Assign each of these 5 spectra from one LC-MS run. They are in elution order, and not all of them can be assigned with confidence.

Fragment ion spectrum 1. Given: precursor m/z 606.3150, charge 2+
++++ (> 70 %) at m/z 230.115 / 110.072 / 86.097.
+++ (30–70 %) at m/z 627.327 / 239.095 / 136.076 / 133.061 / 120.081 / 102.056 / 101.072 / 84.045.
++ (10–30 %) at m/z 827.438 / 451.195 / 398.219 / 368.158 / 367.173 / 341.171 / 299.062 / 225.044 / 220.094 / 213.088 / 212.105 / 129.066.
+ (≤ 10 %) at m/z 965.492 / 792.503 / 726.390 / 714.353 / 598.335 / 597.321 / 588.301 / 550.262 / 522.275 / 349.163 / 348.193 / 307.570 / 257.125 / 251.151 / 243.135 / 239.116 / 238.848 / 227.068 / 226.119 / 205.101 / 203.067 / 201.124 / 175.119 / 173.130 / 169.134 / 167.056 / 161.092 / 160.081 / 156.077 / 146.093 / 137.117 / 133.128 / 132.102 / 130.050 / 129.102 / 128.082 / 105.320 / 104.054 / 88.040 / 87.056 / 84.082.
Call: QQQTVFIHPN
Reliability: 0.99
Chemical formula: C54H82N16O16 | Protein's organism: Homo sapiens | Order not fixed by the main ion series: F6-I7
Fragment ions: y1 (133.061), y2 (230.115), y3 (367.173), y5 (627.327), y6 (726.390), y7 (827.438), b2 (257.125), y2-H2O (212.105), y2-NH3 (213.088), y3-H2O (349.163), b2-H2O (239.116), b3-NH3 (368.158), b6-H2O (714.353), b8-NH3 (965.492), a1 (101.072), int(TV-CO) (173.130), int(TV) (201.124), int(IH) (251.151), int(TVF) (348.193), int(FIH) (398.219), Q-NH3 immonium (84.045), L/I immonium (86.097), N immonium (87.056), H immonium (110.072), F immonium (120.081)

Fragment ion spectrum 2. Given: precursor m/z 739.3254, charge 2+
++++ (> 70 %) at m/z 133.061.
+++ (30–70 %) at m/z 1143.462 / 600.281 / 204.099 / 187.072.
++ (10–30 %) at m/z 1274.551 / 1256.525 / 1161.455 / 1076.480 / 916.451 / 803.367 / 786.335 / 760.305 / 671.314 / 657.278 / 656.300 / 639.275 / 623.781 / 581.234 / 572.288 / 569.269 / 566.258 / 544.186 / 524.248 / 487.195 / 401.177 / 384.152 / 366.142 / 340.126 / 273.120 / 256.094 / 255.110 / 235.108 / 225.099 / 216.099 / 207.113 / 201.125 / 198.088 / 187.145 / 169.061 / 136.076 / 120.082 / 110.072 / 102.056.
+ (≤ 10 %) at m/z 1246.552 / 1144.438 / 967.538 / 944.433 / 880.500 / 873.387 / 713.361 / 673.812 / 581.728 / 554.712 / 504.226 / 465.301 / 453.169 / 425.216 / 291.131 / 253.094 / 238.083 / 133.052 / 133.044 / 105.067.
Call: EGSQC(+57.02)LFSHDLAN
Reliability: 0.99
Chemical formula: C61H92N18O23S | Protein's organism: Homo sapiens | Order not fixed by the main ion series: E1-G2, S3-Q4, H9-D10
Fragment ions: y1 (133.061), y2 (204.099), y5 (569.269), y6 (656.300), y7 (803.367), y8 (916.451), y9 (1076.480), b2 (187.072), b10 (1161.455), b10^2 (581.234), b11 (1274.551), y6-NH3 (639.275), y7-NH3 (786.335), b2-H2O (169.061), b3-H2O (256.094), b4-H2O (384.152), b5-H2O (544.186), b6-H2O (657.278), b10-H2O (1143.462), b10-NH3 (1144.438), b11-H2O (1256.525), a1 (102.056), a11 (1246.552), int(SQ-H2O) (198.088), int(FS-CO) (207.113), int(SQ) (216.099), int(SH) (225.099), int(FS) (235.108), int(HD) (253.094), int(GSQ-H2O) (255.110), int(GSQ) (273.120), int(SHD) (340.126), int(FSHD) (487.195), H immonium (110.072), F immonium (120.082), C(cam) immonium (133.044)

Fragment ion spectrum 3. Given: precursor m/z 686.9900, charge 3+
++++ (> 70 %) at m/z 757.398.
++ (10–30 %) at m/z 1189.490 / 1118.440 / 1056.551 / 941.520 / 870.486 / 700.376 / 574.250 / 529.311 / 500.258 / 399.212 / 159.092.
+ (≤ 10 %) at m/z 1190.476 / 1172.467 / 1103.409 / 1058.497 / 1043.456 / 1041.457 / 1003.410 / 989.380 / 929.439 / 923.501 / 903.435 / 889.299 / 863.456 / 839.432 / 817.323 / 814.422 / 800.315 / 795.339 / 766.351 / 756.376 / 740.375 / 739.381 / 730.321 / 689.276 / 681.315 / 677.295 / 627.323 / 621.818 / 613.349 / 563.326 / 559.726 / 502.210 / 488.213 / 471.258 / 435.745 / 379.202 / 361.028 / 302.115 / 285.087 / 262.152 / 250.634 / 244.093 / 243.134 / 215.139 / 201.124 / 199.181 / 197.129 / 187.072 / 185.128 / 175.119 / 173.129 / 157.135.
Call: (+43.01)-QKIC(+57.02)DQ(+0.98)WDALGSLTHSR
Reliability: 0.70
Lower-ranked matches: (+43.01)-Q(+0.98)KIC(+57.02)DQWDALGSLTHSR, probability 0.20
Protein's organism: Homo sapiens
Fragment ions for the first candidate: y1 (175.119), y2 (262.152), y3 (399.212), y4 (500.258), y4^2 (250.634), y5 (613.349), y6 (700.376), y7 (757.398), y7^2 (379.202), y8 (870.486), y8^2 (435.745), y9 (941.520), y9^2 (471.258), y10 (1056.551), y11^2 (621.818), b8^2 (559.726), b9 (1189.490), y7-H2O (739.381), y7-NH3 (740.375), y9-H2O (923.501), b9-NH3 (1172.467), precursor-NH3^3 (681.315), int(AL-CO) (157.135), int(SL-CO) (173.129), int(AL) (185.128), int(DA) (187.072), int(LT-H2O) (197.129), int(SL) (201.124), int(LT) (215.139), int(WD) (302.115), W immonium (159.092)

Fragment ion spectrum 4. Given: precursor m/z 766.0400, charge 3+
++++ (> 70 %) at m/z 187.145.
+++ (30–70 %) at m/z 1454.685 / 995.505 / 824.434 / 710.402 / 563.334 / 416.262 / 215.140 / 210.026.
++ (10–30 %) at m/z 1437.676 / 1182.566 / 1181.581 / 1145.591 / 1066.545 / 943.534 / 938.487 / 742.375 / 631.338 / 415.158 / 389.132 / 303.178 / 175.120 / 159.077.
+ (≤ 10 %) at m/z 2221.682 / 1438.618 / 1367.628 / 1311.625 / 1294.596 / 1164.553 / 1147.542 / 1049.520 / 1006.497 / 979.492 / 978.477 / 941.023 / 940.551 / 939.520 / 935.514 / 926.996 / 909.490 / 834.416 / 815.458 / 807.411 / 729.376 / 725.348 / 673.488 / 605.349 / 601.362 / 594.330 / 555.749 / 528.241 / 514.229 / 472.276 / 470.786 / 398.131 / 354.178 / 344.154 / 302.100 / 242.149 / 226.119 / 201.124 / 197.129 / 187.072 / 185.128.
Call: TIIDGNQVSGEDAGNNFFLQR as its M+1 isotope
Reliability: 0.90
Chemical formula: C98H151N29O35 | Protein's organism: Homo sapiens | Order not fixed by the main ion series: T1-I2, I3-Q7, G10-E11
Fragment ions: y1 (175.120), y2 (303.178), y3 (416.262), y4 (563.334), y5 (710.402), y6 (824.434), y7 (938.487), y8 (995.505), y9 (1066.545), y10 (1181.581), y12 (1367.628), y13 (1454.685), b2 (215.140), b7 (742.375), y6-NH3 (807.411), y8-NH3 (978.477), y9-NH3 (1049.520), y10-NH3 (1164.553), b2-H2O (197.129), b7-NH3 (725.348), a2 (187.145), int(GE-CO) (159.077), int(GE) (187.072), int(LQ) (242.149), int(GED) (302.100), int(SGED) (389.132), int(DGNQ) (415.158)

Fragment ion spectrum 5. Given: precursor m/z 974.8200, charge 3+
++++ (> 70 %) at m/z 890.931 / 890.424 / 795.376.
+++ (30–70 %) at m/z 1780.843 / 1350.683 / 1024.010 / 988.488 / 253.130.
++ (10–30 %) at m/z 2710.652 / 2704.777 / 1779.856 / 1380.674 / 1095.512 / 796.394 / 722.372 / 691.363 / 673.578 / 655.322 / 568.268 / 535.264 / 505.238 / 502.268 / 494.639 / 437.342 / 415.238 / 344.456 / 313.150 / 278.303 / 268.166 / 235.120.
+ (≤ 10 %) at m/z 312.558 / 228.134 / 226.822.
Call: PAVFSTSWAPVPSQSSVVYHPYGPQPH
Reliability: 0.90
Chemical formula: C137H192N34O38 | Protein's organism: Homo sapiens | Order not fixed by the main ion series: P1-V3, T6-W8, P10-V11, P12-S15, S16-V18, Y19-H20, P21-Y22, G23-Q25, P26-H27
Fragment ions: y2 (253.130), y5 (535.264), y7 (795.376), y9 (1095.512), y12 (1380.674), y16 (1779.856), y16^2 (890.424), y18^2 (988.488), y19^2 (1024.010), b3 (268.166), b4 (415.238), b5 (502.268), y2-H2O (235.120), int(PSQ) (313.150), y16^2 13C (890.931)

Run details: The material is from Homo sapiens. Conditions of this sample: material: cultured cells; fraction: HILIC fraction 11. Frag. method: HCD.